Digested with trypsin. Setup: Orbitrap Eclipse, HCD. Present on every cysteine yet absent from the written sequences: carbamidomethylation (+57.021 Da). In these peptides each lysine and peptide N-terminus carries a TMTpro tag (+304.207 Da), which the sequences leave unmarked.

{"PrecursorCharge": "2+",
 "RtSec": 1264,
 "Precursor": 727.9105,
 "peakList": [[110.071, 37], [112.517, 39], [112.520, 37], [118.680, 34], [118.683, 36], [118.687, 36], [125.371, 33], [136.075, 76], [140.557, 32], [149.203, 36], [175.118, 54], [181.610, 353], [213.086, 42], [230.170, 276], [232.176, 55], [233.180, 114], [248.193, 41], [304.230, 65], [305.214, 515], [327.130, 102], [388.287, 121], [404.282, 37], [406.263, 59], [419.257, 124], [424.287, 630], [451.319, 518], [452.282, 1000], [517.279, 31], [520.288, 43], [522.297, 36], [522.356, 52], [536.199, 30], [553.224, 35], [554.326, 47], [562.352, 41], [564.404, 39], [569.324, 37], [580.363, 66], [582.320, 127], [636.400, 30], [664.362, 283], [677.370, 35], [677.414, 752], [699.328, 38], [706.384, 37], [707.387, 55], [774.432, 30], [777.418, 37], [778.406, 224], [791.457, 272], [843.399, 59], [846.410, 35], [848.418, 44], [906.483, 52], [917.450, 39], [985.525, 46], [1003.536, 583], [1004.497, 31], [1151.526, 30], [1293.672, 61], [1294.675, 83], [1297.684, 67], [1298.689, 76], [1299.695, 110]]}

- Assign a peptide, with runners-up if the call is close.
    FPDNPEK | 99%

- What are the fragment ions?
    213.086 int(PD)
  305.214 intact tag
  327.130 int(PDN)
  424.287 a1
  451.319 y1
  452.282 b1
  553.224 int(PDNPE)
  562.352 y2-H2O
  580.363 y2
  664.362 b3
  677.414 y3
  774.432 y4-NH3
  778.406 b4
  791.457 y4
  906.483 y5
  985.525 y6-H2O
  1003.536 y6
  1004.497 b6

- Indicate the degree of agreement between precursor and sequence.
  Error in ppm: +0.2 (calculated m/z 727.9104).

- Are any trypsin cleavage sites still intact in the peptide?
  There are none.